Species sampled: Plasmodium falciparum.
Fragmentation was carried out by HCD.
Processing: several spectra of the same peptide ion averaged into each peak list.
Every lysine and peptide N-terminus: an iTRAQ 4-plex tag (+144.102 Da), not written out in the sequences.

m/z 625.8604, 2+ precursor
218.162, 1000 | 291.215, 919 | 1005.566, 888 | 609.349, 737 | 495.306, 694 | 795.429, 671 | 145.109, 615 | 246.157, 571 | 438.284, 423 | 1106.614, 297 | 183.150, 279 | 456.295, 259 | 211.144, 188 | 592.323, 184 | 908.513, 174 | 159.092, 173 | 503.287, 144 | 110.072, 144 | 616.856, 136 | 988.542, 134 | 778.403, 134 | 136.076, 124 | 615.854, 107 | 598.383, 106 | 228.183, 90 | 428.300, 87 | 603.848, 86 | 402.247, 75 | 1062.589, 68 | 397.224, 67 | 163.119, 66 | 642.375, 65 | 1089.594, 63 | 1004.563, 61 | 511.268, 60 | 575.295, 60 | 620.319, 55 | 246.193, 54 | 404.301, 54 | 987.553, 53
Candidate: TPLWNGFK
Chance of being right: 99%
Modifications: only the fixed ones
Elemental formula: C55[13C]6H91N13[15N]2O13
Calculated mass: 1249.7063 Da
Bonds covered: 7 of 7
Order taken from the database: none
Annotated peaks: 218.162 a1; 291.215 y1; 1005.566 y7; 609.349 y4; 495.306 y3; 795.429 y5; 145.109 cleaved tag; 246.157 b1; 438.284 y2; 183.150 int. PL-CO; 456.295 b3; 211.144 int. PL; 592.323 y4-NH3; 908.513 y6; 159.092 imm(W); 503.287 y7^2+; 616.856 precursor-H2O^2+; 988.542 y7-NH3; 778.403 y5-NH3; 428.300 a3; 397.224 int. PLW; 642.375 b4; 511.268 int. PLWN